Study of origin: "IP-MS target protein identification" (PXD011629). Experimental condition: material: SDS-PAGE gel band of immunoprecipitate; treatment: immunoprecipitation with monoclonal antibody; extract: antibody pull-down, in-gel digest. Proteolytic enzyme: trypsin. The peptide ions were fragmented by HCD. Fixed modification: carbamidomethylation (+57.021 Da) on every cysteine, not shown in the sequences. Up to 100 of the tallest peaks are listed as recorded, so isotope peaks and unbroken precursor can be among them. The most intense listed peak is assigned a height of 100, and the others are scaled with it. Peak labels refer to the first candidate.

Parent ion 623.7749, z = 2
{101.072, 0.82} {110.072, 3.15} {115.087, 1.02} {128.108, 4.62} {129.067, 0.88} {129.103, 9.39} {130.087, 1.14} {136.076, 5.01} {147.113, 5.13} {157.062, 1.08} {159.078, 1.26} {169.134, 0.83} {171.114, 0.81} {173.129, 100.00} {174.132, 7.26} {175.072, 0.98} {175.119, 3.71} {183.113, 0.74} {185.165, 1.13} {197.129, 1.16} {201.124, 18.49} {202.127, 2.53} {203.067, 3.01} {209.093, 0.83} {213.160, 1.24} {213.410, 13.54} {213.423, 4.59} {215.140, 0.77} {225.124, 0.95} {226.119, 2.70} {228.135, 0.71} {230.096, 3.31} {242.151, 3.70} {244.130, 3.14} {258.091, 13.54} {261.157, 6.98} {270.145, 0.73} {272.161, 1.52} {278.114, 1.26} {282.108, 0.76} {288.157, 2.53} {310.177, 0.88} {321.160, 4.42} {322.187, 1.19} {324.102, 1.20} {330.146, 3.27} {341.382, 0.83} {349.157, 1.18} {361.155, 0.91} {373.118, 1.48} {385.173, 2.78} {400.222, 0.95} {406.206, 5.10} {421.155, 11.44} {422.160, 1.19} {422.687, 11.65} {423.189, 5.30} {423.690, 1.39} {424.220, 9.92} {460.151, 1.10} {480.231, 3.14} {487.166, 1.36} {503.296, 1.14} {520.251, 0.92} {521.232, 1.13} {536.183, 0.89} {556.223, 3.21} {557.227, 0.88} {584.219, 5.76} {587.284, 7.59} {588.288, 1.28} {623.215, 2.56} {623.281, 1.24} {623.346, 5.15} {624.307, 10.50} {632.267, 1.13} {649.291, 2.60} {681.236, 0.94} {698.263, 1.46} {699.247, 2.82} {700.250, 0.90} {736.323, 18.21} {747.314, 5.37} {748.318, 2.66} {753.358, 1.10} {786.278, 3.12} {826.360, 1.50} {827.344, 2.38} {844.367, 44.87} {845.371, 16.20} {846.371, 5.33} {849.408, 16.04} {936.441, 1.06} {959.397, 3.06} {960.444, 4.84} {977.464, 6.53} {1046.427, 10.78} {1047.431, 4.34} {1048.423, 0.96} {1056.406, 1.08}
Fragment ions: 147.11 (y(1) +K) | 261.16 (y(2) +N) | 424.22 (y(3) +Y) | 587.28 (y(4) +Y) | 747.31 (y(5) +C) | 844.37 (y(6) +P) | 422.69 (y(6)++) | 959.40 (y(7) +D) | 1046.43 (y(8) +S) | 201.12 (b(2) +SL) | 288.16 (b(3) +S) | 129.10 (y(1)-H2O) | 130.09 (y(1)-NH3) | 244.13 (y(2)-NH3) | 827.34 (y(6)-NH3) | 183.11 (b(2)-H2O) | 270.15 (b(3)-H2O) | 385.17 (b(4)-H2O) | 173.13 (a(2)) | 175.07 (internal SD-CO) | 203.07 (internal SD) | 230.10 (internal PC-CO) | 258.09 (internal PC) | 278.11 (internal YN) | 324.10 (internal CY) | 373.12 (internal DPC) | 421.16 (internal PCY) | 460.15 (internal SDPC) | 487.17 (internal CYY) | 536.18 (internal DPCY) | 584.22 (internal PCYY) | 698.26 (internal PCYYN) | 136.08 (imm Y) | 174.13 (a(2) isotope) | 202.13 (b(2) isotope) | 422.16 (internal PCY isotope) | 423.19 (y(6)++ isotope) | 423.69 (y(6)++ 2nd isotope) | 588.29 (y(4) isotope) | 748.32 (y(5) isotope) | 845.37 (y(6) isotope) | 846.37 (y(6) 2nd isotope) | 1047.43 (y(8) isotope)
Best match: SLSDPCYYNK
Confidence in the match: almost certain, 99%
Lower-ranked matches: none
Molecular formula: C54H79N13O19S
Theoretical neutral mass: 1245.5336 Da
Precursor mass error: +1.3 ppm
Intensity explained: 68%
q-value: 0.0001
Source protein: Zinc finger MYM-type protein 3 (ZMYM3, Q14202)
Residues: 552-561
Taxon: Homo sapiens
Order not fixed by the main ion series: S1-L2